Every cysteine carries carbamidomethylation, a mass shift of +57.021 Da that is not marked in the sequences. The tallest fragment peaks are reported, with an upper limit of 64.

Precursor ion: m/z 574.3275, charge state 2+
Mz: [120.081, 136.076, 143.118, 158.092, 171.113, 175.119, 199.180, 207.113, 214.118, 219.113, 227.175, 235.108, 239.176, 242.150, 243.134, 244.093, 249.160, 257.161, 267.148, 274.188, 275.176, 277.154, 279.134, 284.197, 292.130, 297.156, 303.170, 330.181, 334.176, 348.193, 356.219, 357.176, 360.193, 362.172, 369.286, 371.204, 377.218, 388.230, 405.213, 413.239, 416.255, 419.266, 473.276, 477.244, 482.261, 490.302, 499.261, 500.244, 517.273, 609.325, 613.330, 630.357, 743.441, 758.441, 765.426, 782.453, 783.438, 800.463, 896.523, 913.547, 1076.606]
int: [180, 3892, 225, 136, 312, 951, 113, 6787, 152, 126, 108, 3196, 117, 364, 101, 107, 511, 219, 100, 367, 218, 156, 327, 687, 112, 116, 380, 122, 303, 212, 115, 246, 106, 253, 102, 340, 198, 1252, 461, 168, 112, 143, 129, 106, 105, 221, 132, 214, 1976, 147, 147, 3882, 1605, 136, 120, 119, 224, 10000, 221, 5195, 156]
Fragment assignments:
175.119  y1 +R
274.188  y2 +V
388.230  y3 +N
517.273  y4 +E
630.357  y5 +L
743.441  y6 +L
800.463  y7 +G
913.547  y8 +L
1076.606  y9 +Y
235.108  b2 +AY
348.193  b3 +L
405.213  b4 +G
158.092  y1-NH3
257.161  y2-NH3
371.204  y3-NH3
499.261  y4-H2O
500.244  y4-NH3
613.330  y5-NH3
782.453  y7-H2O
783.438  y7-NH3
896.523  y8-NH3
330.181  b3-H2O
207.113  a2
377.218  a4
143.118  int(LG-CO)
171.113  int(LG)
199.180  int(LL-CO)
214.118  int(NV)
227.175  int(LL)
243.134  int(LE)
244.093  int(EN)
249.160  int(YL-CO)
277.154  int(YL)
284.197  int(LGL)
334.176  int(YLG)
356.219  int(LLE)
357.176  int(LEN)
413.239  int(GLLE)
136.076  immonium Y
Top hit: AYLGLLENVR
Estimated confidence: secure
Chemical formula: C52H86N14O15
Explained intensity: 92%
Taxon: Homo sapiens

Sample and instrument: Derived from Homo sapiens. Peptides were fragmented with HCD.